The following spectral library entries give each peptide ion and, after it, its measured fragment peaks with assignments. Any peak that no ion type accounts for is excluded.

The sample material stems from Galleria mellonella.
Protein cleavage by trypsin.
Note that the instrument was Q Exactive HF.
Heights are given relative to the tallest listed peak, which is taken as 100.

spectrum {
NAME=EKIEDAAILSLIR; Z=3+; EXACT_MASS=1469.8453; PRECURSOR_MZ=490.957
Peak m/z & Relative (%) & ion \\
201.124 & 8 & int LS \\
227.176 & 3 & int IL \\
240.135 & 9 & b2-H2O \\
243.134 & 2 & int IE \\
258.145 & 6 & b2 \\
271.177 & 11 & y2-NH3 \\
288.204 & 11 & y2 \\
296.198 & 6 & int ILS-H2O \\
298.105 & 2 & int EDA-H2O \\
314.208 & 5 & int ILS \\
316.114 & 3 & int EDA \\
353.219 & 5 & b3-H2O \\
358.163 & 3 & int IED \\
371.230 & 5 & b3 \\
384.261 & 3 & y3-NH3 \\
387.151 & 4 & int EDAA \\
401.288 & 18 & y3 \\
429.199 & 3 & int IEDA \\
471.295 & 4 & y4-NH3 \\
488.320 & 100 & y4 \\
583.395 & 6 & y5-H2O \\
597.289 & 6 & b5-H2O \\
601.405 & 97 & y5 \\
615.301 & 4 & b5 \\
668.327 & 8 & b6-H2O \\
686.337 & 7 & b6 \\
696.480 & 2 & y6-H2O \\
714.489 & 21 & y6 \\
729.377 & 2 & a7 \\
739.363 & 15 & b7-H2O \\
757.374 & 22 & b7 \\
785.526 & 3 & y7 \\
842.467 & 2 & a8 \\
852.446 & 4 & b8-H2O \\
870.459 & 9 & b8 \\
}
Confidence: near certain, 99%